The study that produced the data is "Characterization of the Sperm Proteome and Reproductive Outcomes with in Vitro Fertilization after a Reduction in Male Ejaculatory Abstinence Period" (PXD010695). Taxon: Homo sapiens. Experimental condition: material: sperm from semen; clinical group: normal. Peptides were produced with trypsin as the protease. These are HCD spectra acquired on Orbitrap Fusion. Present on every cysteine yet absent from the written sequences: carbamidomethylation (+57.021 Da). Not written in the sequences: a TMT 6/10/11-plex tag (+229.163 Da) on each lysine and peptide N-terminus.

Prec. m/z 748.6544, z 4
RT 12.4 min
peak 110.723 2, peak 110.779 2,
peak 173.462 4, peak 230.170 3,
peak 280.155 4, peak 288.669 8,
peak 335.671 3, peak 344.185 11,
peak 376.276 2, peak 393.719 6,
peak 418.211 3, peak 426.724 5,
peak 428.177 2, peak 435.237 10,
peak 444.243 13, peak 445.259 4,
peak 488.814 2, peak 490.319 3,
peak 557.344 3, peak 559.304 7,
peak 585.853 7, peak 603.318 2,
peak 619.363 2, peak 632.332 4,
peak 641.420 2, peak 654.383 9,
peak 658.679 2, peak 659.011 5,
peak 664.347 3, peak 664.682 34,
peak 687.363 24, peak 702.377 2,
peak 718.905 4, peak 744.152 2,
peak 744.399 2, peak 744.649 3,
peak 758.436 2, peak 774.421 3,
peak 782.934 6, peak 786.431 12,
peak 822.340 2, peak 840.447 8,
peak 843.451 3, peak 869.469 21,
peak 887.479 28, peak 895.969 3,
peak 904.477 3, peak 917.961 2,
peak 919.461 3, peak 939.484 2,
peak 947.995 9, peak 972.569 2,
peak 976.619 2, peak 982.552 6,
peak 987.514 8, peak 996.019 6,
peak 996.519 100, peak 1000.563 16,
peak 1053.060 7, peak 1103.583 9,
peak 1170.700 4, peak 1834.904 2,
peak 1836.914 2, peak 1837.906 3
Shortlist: {"SQNQVTIPSQDQEHGHKENK": "99%"}
Modified residues: only the fixed ones
Theoretical neutral mass: 2990.5778 Da
Matched intensity: 78%
Protein: Semenogelin-2 (SEMG2, Q02383)
Position in protein: 446-465
Protein's organism: Homo sapiens
Peak labels: 230.170 whole tag | 376.276 y1 | 428.177 int. PSQD | 445.259 b2 | 488.814 y4++ | 490.319 y2 | 557.344 y5++ | 559.304 b3 | 585.853 y6++ | 603.318 y11+++ | 619.363 y3 | 632.332 y12+++ | 654.383 y7++ | 664.682 y13+++ | 687.363 b4 | 702.377 y14+++ | 718.905 y8++ | 744.152 p-H2O++++ | 744.399 p-NH3++++ | 744.649 p-NH3++++ 13C | 758.436 a5 | 774.421 y9-NH3++ | 782.934 y9++ | 786.431 b5 | 840.447 y10++ | 869.469 b6-H2O | 887.479 b6 | 895.969 y11-NH3++ | 904.477 y11++ | 939.484 y12-NH3++ | 947.995 y12++ | 972.569 a7 | 976.619 y4 | 982.552 b7-H2O | 987.514 y13-H2O++ | 996.519 y13++ | 1000.563 b7 | 1053.060 y14++ | 1103.583 y15++ | 1170.700 y6